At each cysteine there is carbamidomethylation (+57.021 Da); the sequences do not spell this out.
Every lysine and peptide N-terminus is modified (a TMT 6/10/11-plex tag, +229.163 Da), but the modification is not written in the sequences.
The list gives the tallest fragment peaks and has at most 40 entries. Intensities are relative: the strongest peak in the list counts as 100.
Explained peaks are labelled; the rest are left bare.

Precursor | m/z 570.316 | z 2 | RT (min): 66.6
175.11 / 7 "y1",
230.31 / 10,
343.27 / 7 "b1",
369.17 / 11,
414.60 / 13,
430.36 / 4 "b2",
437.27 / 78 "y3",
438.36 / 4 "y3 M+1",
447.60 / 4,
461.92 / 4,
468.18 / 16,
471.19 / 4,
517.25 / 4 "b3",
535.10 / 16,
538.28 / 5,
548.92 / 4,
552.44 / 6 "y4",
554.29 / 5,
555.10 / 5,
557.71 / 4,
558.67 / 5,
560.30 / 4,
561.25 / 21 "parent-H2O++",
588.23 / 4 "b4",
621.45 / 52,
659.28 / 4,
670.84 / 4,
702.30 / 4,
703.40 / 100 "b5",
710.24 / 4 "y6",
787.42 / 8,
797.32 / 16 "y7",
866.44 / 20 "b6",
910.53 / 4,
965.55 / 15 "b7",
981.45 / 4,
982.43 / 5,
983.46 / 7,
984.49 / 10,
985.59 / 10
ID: LSSADYVR
Confidence: very strong, 99%
Monoisotopic mass: 1138.6185 Da
Backbone bonds with an ion: 7 of 7
Protein: Obg-like ATPase 1 (PAPYR_10130, A0ABQ8U9G6)
Species: Paratrimastix pyriformis
Cleavage: one end was not made by the enzyme
Residues whose order the peaks leave open: none

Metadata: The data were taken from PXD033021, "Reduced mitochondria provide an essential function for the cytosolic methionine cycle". The sample comes from Paratrimastix pyriformis. Experimental condition: material: cells; tmt channels: differential centrifugation subcellular fractions (LOPIT). The enzyme used for digestion was trypsin. Spectra from Orbitrap Fusion, fragmentation method CID. Fragment tolerance: 0.5 m/z.